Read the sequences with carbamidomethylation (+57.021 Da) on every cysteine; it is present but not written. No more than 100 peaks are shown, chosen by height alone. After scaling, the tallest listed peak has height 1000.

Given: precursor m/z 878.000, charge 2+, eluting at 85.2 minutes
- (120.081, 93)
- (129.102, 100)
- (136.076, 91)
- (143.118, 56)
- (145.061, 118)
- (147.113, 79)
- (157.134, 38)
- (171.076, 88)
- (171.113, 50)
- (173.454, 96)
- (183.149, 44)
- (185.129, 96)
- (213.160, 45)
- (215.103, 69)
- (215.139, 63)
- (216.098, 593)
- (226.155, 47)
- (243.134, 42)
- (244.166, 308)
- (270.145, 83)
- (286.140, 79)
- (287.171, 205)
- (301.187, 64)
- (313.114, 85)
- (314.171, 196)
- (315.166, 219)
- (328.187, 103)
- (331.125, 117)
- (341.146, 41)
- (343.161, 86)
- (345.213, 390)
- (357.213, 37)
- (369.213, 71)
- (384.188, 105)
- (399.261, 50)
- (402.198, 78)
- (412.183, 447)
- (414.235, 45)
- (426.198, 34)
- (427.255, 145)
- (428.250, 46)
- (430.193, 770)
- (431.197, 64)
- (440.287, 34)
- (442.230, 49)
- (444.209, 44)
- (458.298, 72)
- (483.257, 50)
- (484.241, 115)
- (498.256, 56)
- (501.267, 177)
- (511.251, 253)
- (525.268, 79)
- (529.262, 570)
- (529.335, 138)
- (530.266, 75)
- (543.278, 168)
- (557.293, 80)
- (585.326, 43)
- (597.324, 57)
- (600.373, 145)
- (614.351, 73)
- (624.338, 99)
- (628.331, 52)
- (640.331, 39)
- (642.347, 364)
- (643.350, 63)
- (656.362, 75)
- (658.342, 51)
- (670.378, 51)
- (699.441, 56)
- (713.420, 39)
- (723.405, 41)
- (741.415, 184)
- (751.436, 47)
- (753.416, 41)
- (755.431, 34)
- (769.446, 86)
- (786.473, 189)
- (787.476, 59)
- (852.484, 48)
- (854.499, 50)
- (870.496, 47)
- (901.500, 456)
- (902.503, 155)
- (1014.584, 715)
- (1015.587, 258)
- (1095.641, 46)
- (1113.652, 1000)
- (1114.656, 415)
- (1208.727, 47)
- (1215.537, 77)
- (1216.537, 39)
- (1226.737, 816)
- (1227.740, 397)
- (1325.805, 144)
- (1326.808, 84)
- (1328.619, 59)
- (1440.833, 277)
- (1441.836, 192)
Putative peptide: SGAVDVIVIDSVAALTPK - very high, 99%
Mods: none
Chemical formula: C78H135N19O26
Matched intensity: 83%
Bond coverage: 16 of 17
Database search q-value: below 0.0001
Observed mass: 1753.985 Da
Residues whose order the peaks leave open: S1-G2
Fragment ions: 147.113 = y1, 244.166 = y2, 345.213 = y3, 458.298 = y4, 529.335 = y5, 600.373 = y6, 699.441 = y7, 786.473 = y8, 901.500 = y9, 1014.584 = y10, 1113.652 = y11, 1226.737 = y12, 1325.805 = y13, 1440.833 = y14, 145.061 = b2, 216.098 = b3, 315.166 = b4, 430.193 = b5, 529.262 = b6, 642.347 = b7, 741.415 = b8, 854.499 = b9, 129.102 = y1-H2O, 226.155 = y2-H2O, 328.187 = y3-NH3, 440.287 = y4-H2O, 769.446 = y8-NH3, 1095.641 = y11-H2O, 1208.727 = y12-H2O, 412.183 = b5-H2O, 511.251 = b6-H2O, 624.338 = b7-H2O, 723.405 = b8-H2O, 287.171 = a4, 402.198 = a5, 501.267 = a6, 614.351 = a7, 713.420 = a8, 143.118 = internal-AV-CO, 157.134 = internal-AL-CO, 171.113 = internal-AV, 185.129 = internal-AL, 213.160 = internal-VI, 215.103 = internal-VD, 215.139 = internal-LT, 286.140 = internal-AVD, 314.171 = internal-VDV, 343.161 = internal-GAVD, 357.213 = internal-AALT, 427.255 = internal-VDVI, 431.197 = b5 isotope, 530.266 = b6 isotope, 643.350 = b7 isotope, 787.476 = y8 isotope, 902.503 = y9 isotope, 1015.587 = y10 isotope, 1114.656 = y11 isotope, 1227.740 = y12 isotope, 1326.808 = y13 isotope, 1441.836 = y14 isotope

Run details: Organisms in this study: Sulfurospirillum multivorans and Sulfurospirillum cavolei NBRC 109482. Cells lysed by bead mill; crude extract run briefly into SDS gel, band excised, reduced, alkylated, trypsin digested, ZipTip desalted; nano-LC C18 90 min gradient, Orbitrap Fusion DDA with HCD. Conditions of this sample: material: cells; extract: crude extract, short SDS gel cleanup. Digestion enzyme: trypsin. The instrument in this experiment was Orbitrap Fusion; ions were fragmented by HCD.